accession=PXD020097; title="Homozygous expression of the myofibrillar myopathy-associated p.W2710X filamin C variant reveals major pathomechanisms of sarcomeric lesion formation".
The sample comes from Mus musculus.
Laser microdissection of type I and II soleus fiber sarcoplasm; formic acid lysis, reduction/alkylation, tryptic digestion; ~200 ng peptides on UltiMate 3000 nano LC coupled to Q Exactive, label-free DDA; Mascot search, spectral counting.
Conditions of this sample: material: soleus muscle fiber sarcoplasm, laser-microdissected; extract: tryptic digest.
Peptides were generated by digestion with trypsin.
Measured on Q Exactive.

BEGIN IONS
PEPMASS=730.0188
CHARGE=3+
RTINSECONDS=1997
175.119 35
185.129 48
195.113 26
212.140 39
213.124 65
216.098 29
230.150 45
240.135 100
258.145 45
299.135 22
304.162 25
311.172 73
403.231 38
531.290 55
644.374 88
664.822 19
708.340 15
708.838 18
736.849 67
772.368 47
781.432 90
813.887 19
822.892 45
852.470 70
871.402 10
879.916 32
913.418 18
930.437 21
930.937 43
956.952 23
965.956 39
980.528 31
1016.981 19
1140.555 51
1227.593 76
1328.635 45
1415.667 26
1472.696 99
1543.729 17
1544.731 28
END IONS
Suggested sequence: (cam)-VTATNTAGSTSC(cam)QAHLQVER (fair)
Neutral mass: 2187.035 Da
Interpreted peaks: 175.12 y1, 216.10 int. TN, 230.15 a2, 240.14 b2-H2O, 258.15 b2, 304.16 y2, 311.17 b3-H2O, 403.23 y3, 531.29 y4, 644.37 y5, 664.82 y11^2, 708.34 y12^2, 708.84 y12^2 iso1, 736.85 y13^2, 772.37 y14^2, 781.43 y6, 813.89 y15-H2O^2, 822.89 y15^2, 852.47 y7, 871.40 y16-NH3^2, 879.92 y16^2, 930.44 y17^2, 930.94 y17^2 iso1, 956.95 y18-H2O^2, 965.96 y18^2, 980.53 y8, 1140.56 y9, 1227.59 y10, 1328.64 y11, 1415.67 y12, 1472.70 y13, 1543.73 y14, 1544.73 y14 iso1